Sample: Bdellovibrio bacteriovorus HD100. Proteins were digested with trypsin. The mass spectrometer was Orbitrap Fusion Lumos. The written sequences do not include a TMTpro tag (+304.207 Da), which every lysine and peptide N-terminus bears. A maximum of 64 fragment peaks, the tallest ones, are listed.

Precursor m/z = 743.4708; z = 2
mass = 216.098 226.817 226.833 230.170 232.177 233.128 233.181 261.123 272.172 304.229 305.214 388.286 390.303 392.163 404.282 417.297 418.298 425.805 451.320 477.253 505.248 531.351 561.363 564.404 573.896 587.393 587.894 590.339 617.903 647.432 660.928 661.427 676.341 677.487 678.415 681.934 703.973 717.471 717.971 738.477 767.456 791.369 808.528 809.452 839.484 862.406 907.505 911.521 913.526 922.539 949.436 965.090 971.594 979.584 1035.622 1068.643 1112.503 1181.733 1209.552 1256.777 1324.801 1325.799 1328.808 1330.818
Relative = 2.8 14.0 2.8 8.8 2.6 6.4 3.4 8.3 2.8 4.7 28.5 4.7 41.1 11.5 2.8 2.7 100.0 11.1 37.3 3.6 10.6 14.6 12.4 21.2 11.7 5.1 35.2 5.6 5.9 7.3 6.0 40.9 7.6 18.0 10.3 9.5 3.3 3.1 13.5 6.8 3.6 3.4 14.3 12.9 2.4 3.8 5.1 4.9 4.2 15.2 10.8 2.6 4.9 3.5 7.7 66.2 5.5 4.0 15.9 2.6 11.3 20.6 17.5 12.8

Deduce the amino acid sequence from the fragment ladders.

Since the precursor at m/z 743.4708 has charge 2+, its neutral mass is 1484.927 Da.

y ions: C-terminus first, starting mass water plus a proton (19.018):
y1 451.320: +432.302 = K(+304.21)
y2 564.404: +113.084 = L/I
y3 677.487: +113.083 = L/I
y4 808.528: +131.041 = M
y5 971.594: +163.066 = Y
y6 1068.643: +97.049 = P
From the last y ion to the whole peptide (MH+): 417.29 = L/I with the terminal +304.21

b series from the N-terminal end, starting value H+ (1.007):
b1 418.298: +417.291 = L/I with the terminal +304.21
b3 678.415: +260.117 = maybe L/I + M(+15.99), or P + Y; order not shown
b4 809.452: +131.037 = M
b5 922.539: +113.087 = L/I
b6 1035.622: +113.083 = L/I
Subtract the last b ion from the whole peptide (MH+, less water): 432.30 = K(+304.21)

Peptide matched to the spectrum: LPYMLLK, computed mass 1484.929 Da. Note that the steps do not separate L from I.

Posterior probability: 99%
Fragment assignments: y1 at 451.320, y2 at 564.404, y3 at 677.487, y4 at 808.528, y5 at 971.594, y6 at 1068.643, b1 at 418.298, b3 at 678.415, b4 at 809.452, b5 at 922.539, b6 at 1035.622, a1 at 390.303, internal-PY-CO at 233.128, internal-PY at 261.123, internal-PYM at 392.163, internal-PYML at 505.248, whole tag at 305.214
Probable second peptide in the scan: LKPGGIFLLNTPYSADEVWSR (4+, m/z 743.67): y5 at 676.341, y6 at 791.369, y7 at 862.406, y8 at 949.436, y9 at 1112.503, y10 at 1209.552